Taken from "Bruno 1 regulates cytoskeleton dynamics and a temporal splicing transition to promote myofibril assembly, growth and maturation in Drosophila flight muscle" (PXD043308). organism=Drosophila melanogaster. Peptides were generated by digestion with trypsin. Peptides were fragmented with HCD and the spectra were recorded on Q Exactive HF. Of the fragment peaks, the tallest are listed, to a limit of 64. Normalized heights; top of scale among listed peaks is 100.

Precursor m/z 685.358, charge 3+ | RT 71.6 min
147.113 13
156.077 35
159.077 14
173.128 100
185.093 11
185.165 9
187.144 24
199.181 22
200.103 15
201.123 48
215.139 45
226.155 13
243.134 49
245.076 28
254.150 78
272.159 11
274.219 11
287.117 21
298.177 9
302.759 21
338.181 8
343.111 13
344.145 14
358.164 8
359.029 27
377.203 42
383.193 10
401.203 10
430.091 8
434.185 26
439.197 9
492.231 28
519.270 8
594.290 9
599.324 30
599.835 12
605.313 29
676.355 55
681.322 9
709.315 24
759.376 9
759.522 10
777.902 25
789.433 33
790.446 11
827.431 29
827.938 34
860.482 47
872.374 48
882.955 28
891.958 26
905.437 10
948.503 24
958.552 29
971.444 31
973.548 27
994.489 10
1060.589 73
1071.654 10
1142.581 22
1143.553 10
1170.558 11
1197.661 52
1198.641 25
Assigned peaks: [(147.113, "y1"), (159.077, "b2"), (173.128, "SL-CO internal"), (187.144, "TL-CO internal"), (201.123, "SL internal"), (215.139, "TL internal"), (243.134, "LE internal"), (245.076, "DE internal"), (254.150, "b3-H2O"), (272.159, "b3"), (338.181, "LHS internal"), (344.145, "EVD internal"), (358.164, "DEL internal"), (377.203, "y3"), (383.193, "b4-H2O"), (401.203, "b4"), (492.231, "y4"), (599.324, "y11^2"), (605.313, "y5"), (676.355, "y6"), (777.902, "y14^2"), (789.433, "y7"), (827.431, "y15^2"), (827.938, "y15^2 isotope"), (860.482, "y8"), (882.955, "y16-H2O^2"), (891.958, "y16^2"), (948.503, "y17^2"), (973.548, "y9"), (994.489, "b9"), (1060.589, "y10"), (1197.661, "y11")]
Top hit: GTLEVDELHSLALALDTEK [0.99]
PTMs: none | Calculated monoisotopic mass: 2053.0579 Da | Cleavages seen: 14 of 18 | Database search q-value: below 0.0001 | From protein: Ferritin light chain (Fer2LCH, Q9VA83) | Residues: 135-153 | Order not shown by the fragments: G1-T2, D6-L8, T17-E18